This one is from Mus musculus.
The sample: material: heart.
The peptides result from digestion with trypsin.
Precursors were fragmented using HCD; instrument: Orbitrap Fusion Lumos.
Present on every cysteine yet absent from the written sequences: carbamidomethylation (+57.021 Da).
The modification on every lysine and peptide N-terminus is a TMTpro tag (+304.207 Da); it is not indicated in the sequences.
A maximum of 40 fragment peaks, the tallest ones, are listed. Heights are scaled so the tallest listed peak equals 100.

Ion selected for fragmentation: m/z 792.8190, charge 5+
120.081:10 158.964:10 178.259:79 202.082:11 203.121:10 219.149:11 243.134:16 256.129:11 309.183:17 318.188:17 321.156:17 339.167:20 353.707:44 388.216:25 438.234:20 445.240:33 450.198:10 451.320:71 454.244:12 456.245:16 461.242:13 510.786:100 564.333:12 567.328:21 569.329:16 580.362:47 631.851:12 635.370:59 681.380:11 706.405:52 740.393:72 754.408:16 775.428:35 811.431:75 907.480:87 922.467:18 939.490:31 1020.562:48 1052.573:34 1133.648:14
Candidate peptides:
1. TGTAASNLIEVFVDGQSVMVEPGTTVLQACEK, 90%
Modified residues: only the fixed ones; Elemental formula: C159[13C]14H285N39[15N]4O57S2; Monoisotopic mass: 3959.0517 Da; Precursor mass error: +1.7 ppm; Intensity explained: 62%; Cleavages seen: 13 of 31; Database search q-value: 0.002; Species: Mus musculus; Cleavage: one end was not made by the enzyme
Interpreted peaks:
120.081 10 immonium F
158.964 10 ?
178.259 79 ?
202.082 11 internal SN
203.121 10 ?
219.149 11 ?
243.134 16 internal IE
256.129 11 internal PGT
309.183 17 ?
318.188 17 ?
321.156 17 ?
339.167 20 ?
353.707 44 ?
388.216 25 ?
438.234 20 ?
445.240 33 ?
450.198 10 ?
451.320 71 y(1)
454.244 12 ?
456.245 16 internal PGTTV
461.242 13 y(5)-18^2+
510.786 100 ?
564.333 12 b(3)
567.328 21 ?
569.329 16 internal PGTTVL
580.362 47 y(2)
631.851 12 ?
635.370 59 b(4)
681.380 11 ?
706.405 52 b(5)
740.393 72 y(3)
754.408 16 y(11)^2+
775.428 35 b(6)-18
811.431 75 y(4)
907.480 87 b(7)
922.467 18 y(5)-17
939.490 31 y(5)
1020.562 48 b(8)
1052.573 34 y(6)
1133.648 14 b(9)